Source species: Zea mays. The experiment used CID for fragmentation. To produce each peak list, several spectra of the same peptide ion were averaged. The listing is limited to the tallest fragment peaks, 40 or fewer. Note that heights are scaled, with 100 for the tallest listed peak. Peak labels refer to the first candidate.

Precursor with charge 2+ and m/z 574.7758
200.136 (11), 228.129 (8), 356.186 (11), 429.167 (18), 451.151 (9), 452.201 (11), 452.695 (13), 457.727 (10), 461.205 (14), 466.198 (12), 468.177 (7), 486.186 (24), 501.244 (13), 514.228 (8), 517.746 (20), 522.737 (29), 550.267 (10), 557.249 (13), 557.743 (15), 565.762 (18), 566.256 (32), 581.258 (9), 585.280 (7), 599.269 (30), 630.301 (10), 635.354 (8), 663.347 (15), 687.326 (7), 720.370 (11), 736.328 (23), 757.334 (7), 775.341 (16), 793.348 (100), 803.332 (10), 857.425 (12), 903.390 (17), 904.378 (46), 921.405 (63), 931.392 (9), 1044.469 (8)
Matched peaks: y4 (429.167), y5 (486.186), y6 (599.269), y7 (736.328), y8 (793.348), y9 (921.405), y9++ (461.205), y10++ (517.746), b2 (228.129), b3 (356.186), b5 (550.267), b6 (663.347), b7 (720.370), b8 (857.425), b9++ (457.727), b10++ (501.244), y5-H2O (468.177), y6-H2O (581.258), y8-H2O (775.341), y9-H2O (903.390), y9-NH3 (904.378), y9-H2O++ (452.201), y9-NH3++ (452.695), a2 (200.136), a6 (635.354), parent-H2O++ (565.762), parent-NH3++ (566.256)
Best candidate: NLQGHLGHGSE
Estimated confidence: confident, 99%
Mods: none; Matched intensity: 80%; Order not shown by the fragments: none